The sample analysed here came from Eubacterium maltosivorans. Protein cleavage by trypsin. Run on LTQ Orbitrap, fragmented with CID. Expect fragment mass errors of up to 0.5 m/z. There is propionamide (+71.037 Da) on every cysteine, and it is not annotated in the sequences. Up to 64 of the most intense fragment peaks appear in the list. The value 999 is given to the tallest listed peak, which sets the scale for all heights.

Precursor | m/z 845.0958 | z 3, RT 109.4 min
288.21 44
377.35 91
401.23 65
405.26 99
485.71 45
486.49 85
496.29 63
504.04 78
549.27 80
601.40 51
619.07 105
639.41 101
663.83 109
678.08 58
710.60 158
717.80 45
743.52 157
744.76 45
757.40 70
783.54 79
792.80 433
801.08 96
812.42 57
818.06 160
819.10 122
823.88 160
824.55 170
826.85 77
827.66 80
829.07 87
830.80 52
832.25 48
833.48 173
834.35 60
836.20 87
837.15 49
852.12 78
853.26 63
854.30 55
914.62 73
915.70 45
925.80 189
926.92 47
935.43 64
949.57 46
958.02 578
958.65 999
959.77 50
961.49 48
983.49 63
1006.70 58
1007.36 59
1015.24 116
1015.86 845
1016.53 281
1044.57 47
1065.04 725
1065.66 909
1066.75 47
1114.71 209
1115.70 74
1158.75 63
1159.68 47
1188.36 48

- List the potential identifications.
  GTFVVDPDGVIKVYEIHDM[+15.9949]GIGR (confidence 99%)

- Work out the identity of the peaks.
  504.04 (b(5)+), 549.27 (y(14)+++ or y(5)+), 619.07 (b(6)+), 710.60 (y(19)+++), 743.52 (y(20)+++), 801.08 (y(7)+), 823.88 (y(14)++), 935.43 (b(17)++), 958.02 (y(17)++), 1015.86 (y(18)++), 1065.04 (y(19)++), 1114.71 (y(20)++)

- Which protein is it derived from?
  Alkyl hydroperoxide reductase C (ahpC, A0A4P9CA12), residues 122 to 144.

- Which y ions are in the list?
  y7, y14, y17, y18, y19 and y20.

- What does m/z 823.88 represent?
  The peak at m/z 823.88 comes from y(14)++, that is, the last 14 residues (VIKVYEIHDMGIGR), charge 2+.